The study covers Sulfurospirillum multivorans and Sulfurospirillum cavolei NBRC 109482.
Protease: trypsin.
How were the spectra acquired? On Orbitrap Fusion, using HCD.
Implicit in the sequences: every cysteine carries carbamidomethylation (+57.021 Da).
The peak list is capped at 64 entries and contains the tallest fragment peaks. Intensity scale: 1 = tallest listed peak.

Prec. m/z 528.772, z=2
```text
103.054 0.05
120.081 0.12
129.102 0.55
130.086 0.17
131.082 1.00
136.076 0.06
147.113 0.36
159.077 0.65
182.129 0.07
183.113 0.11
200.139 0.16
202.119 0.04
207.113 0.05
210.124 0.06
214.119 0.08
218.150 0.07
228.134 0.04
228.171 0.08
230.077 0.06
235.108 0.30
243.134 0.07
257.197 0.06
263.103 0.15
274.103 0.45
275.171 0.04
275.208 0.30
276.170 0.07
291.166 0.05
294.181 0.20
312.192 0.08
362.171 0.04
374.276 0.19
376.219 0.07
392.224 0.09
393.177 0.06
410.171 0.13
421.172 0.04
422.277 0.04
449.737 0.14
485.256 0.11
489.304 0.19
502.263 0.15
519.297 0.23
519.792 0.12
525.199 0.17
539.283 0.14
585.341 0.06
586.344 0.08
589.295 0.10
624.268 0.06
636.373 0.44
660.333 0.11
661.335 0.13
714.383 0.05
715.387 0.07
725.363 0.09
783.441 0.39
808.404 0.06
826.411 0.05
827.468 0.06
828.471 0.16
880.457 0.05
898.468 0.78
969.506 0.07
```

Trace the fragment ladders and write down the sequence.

The precursor is at m/z 528.772, its charge is 2+, and its neutral mass is 1055.529 Da.

The y ions, taken from the C-terminus, build up from water plus a proton (19.018):
y1 147.113: +128.095 = K
y2 275.208: +128.095 = K
y3 374.276: +99.068 = V
y4 489.304: +115.028 = D
y5 636.373: +147.069 = F
y6 783.441: +147.068 = F
y7 898.468: +115.027 = D
y8 969.506: +71.038 = A
Between the last y ion and the whole peptide (MH+): 87.03 = S

b ions read from the N-terminal end; the starting point is a proton (1.007):
b2 159.077: +158.070 = a gap (could be A + S, or G + T, in either order)
b3 274.103: +115.026 = D
b4 421.172: +147.069 = F

Matched to SADFFDVKK, 1055.529 Da calc.

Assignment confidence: confident
Identified fragments: imm. F at 120.081; y1-H2O at 129.102; y1-NH3 at 130.086; a2 at 131.082; y1 at 147.113; b2 at 159.077; internal-VK at 228.171; internal-DF-CO at 235.108; y2-H2O at 257.197; internal-DF at 263.103; b3 at 274.103; y2 at 275.208; internal-FDV at 362.171; y3 at 374.276; y6++ at 392.224; a4 at 393.177; internal-DFF at 410.171; b4 at 421.172; y7++ at 449.737; y8++ at 485.256; y4 at 489.304; internal-DFFD at 525.199; y5 at 636.373; y6 at 783.441; y7-H2O at 880.457; y7 at 898.468; y8 at 969.506